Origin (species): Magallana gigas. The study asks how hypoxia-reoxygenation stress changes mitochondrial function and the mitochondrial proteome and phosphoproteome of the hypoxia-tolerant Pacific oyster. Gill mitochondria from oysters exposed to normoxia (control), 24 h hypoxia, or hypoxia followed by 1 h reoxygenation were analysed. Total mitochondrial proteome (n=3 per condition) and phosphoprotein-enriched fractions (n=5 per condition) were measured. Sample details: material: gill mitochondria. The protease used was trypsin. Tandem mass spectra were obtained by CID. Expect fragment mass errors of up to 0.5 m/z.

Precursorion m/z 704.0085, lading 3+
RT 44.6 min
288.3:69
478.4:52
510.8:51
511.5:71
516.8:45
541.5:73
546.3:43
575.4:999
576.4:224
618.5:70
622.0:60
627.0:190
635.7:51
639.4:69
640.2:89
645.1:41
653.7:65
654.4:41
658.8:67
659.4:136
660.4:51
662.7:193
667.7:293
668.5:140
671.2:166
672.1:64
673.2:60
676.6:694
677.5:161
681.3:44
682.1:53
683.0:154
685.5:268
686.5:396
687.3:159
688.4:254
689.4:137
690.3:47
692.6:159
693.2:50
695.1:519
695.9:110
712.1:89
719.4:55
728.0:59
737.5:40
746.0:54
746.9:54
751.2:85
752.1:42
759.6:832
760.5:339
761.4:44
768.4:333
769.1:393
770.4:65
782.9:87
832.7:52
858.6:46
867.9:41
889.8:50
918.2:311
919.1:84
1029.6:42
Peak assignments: 478.4 y4, 575.4 y5 +P, 688.4 y6 +L, 759.6 y7 +A, 858.6 y8 +V, 1029.6 y10 +GN, 671.2 y13^2+ +PDV, 782.9 y15^2+ +SH, 832.7 y16^2+ +V, 889.8 y17^2+ +N, 918.2 y18^2+ +G, 546.3 b5, 770.4 b7 +SH, 541.5 b10^2+ +PDV, 627.0 b12^2+ +GN, 676.6 b13^2+ +V, 712.1 b14^2+ +A, 768.4 b15^2+ +L, 576.4 y5 iso1, 689.4 y6 iso1, 760.5 y7 iso1
Candidates, best first:
  M(+15.99)QGNVSHPDVGNVALPGVM(+15.99)R, probability 99%
Monoisotopic mass: 2109.0095 Da; Error: -2.8 ppm; Share of listed intensity explained: 51%; Bond coverage: 11 of 19; Stretches of unproven order: M1-Q2, S6-H7, P8-V10, G11-N12, G17-R20